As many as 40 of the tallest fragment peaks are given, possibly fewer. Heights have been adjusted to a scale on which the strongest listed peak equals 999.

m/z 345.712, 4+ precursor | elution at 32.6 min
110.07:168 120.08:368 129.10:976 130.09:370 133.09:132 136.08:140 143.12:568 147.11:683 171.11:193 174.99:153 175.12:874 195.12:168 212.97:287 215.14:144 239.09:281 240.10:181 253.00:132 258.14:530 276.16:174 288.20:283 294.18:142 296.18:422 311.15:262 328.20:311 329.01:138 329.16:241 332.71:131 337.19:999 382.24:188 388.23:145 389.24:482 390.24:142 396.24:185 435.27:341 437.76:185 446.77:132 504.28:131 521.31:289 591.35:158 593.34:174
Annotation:
mz,ion
147.11,y1 +K
276.16,y2 +E
389.24,y3 +L
195.12,y3++
593.34,b5
396.24,b7++ +VV
446.77,b8++ +T
129.10,y1-H2O
130.09,y1-NH3
258.14,y2-H2O
437.76,b8-H2O++
110.07,H immonium
Rank 1: VKVEHVVTVLEK
Reliability: firm
Intensity explained: 35% | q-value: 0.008 | From protein: UDP-glucose ceramide glucosyltransferase-like 1 (UGGT1, A0AAA9TE87) | Protein positions: 584-595 | Protein's organism: Bos taurus | Order not fixed by the main ion series: V1-H5

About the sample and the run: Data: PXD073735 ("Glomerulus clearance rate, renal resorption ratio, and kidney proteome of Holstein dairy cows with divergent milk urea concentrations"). The origin of the sample is Bos taurus. Cleavage enzyme: trypsin. Source instrument: Q Exactive HF.